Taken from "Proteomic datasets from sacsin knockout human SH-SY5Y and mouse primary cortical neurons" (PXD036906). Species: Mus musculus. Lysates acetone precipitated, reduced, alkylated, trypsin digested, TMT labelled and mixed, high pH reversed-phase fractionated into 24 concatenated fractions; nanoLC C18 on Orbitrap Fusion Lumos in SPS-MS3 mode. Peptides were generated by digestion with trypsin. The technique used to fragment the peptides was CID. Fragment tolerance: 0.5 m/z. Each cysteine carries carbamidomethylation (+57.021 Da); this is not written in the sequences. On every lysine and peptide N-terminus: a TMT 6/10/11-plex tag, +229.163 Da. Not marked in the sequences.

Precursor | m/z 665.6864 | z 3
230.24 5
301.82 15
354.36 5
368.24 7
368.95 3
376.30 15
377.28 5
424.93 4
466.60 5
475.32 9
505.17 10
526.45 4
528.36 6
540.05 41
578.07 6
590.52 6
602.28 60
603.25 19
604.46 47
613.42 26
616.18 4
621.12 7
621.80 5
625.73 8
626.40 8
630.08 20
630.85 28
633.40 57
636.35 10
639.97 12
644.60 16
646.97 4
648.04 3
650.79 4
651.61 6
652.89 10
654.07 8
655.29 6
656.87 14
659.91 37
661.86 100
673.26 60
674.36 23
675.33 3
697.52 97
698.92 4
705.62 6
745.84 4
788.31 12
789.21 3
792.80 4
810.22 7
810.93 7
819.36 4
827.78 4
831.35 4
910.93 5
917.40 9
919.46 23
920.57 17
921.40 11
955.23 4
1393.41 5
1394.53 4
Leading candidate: GRYEITEEDAPEK (confidence 99%)
Mods: only the fixed ones
Elemental formula: C81[13C]8H141N19[15N]2O30
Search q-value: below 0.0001
Source protein: Phosphorylated adapter RNA export protein (Phax, Q9JJT9)
Location: 208-220
Measured neutral mass: 1994.037 Da
Peak labels: 301.82 = y3++; 368.24 = b4++; 376.30 = y1+; 377.28 = y1+ 13C; 475.32 = b6++; 505.17 = y2+; 540.05 = b7++; 602.28 = y3+; 603.25 = y3+ 13C; 604.46 = b8++; 621.80 = y9-H2O++; 630.85 = y9++; 652.89 = b9-H2O++; 659.91 = prec-H2O+++; 661.86 = b9++; 673.26 = y4+; 674.36 = y4+ 13C; 697.52 = b10++; 745.84 = b11++; 788.31 = y5+; 789.21 = y5+ 13C; 810.22 = b12++; 831.35 = b5-NH3+; 917.40 = y6+